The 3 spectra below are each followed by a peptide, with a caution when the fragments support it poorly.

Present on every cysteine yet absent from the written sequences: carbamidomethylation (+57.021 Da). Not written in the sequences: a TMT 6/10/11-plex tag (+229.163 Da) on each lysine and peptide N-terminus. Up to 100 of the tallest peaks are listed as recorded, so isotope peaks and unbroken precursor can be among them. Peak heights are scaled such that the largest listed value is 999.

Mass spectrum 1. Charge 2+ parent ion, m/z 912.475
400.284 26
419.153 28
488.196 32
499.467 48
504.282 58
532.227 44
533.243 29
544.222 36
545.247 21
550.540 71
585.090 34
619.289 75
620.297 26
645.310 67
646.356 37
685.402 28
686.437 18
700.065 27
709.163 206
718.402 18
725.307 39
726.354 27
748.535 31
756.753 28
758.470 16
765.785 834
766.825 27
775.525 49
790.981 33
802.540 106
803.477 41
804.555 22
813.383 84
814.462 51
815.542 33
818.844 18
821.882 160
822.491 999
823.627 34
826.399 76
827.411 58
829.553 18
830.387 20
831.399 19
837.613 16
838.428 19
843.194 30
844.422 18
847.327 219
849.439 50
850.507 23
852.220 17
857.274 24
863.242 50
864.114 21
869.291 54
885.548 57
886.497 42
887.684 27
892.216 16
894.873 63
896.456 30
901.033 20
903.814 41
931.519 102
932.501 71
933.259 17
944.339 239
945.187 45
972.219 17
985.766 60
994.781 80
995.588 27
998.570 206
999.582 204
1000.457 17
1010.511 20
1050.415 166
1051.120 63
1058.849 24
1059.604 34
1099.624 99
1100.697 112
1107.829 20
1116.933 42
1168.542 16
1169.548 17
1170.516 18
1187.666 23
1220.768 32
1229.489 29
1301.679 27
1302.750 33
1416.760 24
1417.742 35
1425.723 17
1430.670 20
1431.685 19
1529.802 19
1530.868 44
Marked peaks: 725.307 -> y6, 826.399 -> y7, 1010.511 -> y9, 400.284 -> b2, 685.402 -> b5, 814.462 -> b6, 998.570 -> b8, 1099.624 -> b9, 1301.679 -> b11, 1416.760 -> b12, 1529.802 -> b13, 827.411 -> y7 isotope, 999.582 -> b8 isotope, 1417.742 -> b12 isotope
Sequence: AVVGEEALTSDDLLY
Reliability: 90%
Theoretical neutral mass: 1822.9403 Da
Protein's organism: Rattus norvegicus
Peptide ends: one end was not made by the enzyme
Residues the ladder does not order: A1-V2, V3-E5, A7-L8, S10-D11, L14-Y15

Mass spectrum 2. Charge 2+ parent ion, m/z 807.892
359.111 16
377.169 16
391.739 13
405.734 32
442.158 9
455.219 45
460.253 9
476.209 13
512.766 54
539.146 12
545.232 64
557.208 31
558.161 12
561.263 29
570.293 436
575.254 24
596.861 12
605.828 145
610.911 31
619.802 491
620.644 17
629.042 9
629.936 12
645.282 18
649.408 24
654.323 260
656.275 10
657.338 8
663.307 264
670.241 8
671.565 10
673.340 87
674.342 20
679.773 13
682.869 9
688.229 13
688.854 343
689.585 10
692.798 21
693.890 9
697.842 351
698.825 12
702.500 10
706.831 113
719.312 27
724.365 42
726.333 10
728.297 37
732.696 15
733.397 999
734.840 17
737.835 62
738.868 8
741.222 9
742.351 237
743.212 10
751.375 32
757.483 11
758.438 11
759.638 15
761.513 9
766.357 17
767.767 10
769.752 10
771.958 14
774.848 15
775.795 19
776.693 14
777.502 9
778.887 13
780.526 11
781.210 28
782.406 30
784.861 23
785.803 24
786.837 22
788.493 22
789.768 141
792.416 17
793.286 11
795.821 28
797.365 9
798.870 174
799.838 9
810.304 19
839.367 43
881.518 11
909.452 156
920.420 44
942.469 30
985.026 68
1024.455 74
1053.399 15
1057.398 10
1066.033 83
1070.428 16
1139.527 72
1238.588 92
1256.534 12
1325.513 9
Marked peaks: 942.469 -> y9, 1256.534 -> y12, 673.340 -> b4, 909.452 -> b6, 455.219 -> b6++, 1024.455 -> b7, 512.766 -> b7++, 1139.527 -> b8, 1238.588 -> b9, 619.802 -> b9++, 663.307 -> b10++, 706.831 -> b11++, 742.351 -> b12++, 792.416 -> b5-H2O, 561.263 -> b8-H2O++, 654.323 -> b10-H2O++, 697.842 -> b11-H2O++, 798.870 -> parent-H2O++, 674.342 -> b4 isotope
Sequence: EGEQHVDDVSSAL
Reliability: 99%
Theoretical neutral mass: 1613.7736 Da
Peptide ends: one end was not made by the enzyme
Residues the ladder does not order: G2-Q4, H5-V6

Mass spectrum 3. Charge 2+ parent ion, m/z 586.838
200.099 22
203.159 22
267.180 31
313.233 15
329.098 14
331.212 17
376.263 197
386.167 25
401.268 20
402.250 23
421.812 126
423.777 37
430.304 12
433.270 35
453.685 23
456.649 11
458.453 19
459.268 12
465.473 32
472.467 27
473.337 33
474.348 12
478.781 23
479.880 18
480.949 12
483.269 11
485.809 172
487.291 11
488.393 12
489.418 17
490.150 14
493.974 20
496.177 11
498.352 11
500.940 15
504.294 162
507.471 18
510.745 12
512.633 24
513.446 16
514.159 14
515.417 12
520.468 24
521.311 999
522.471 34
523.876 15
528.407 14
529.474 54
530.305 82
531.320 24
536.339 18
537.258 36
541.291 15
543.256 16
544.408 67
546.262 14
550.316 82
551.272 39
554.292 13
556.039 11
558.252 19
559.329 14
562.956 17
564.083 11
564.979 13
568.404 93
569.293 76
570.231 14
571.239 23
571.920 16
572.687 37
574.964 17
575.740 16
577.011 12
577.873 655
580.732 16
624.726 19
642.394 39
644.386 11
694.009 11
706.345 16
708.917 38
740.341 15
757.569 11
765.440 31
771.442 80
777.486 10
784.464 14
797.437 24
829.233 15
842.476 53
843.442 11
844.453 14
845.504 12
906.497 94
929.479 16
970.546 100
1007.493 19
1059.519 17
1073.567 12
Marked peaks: 402.250 -> y4, 644.386 -> y6, 642.394 -> b4, 771.442 -> b5, 842.476 -> b6, 970.546 -> b7
Sequence: ADLLEAQAL
Reliability: 80%
Other possibilities: none of these (20%)

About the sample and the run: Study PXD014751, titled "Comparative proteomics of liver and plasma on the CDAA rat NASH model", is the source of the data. The specimen is from Rattus norvegicus. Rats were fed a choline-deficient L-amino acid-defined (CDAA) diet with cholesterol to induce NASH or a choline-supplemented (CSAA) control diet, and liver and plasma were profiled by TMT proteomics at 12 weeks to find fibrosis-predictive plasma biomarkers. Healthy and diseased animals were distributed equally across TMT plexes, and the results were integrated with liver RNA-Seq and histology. Experimental condition: strain: Han Wistar (RjHan:WI); time: 12 weeks on diet; diet: CDAA and CSAA animals mixed in one TMT plex. Digestion: trypsin. MS instrument: Orbitrap Fusion Lumos | fragmentation: CID.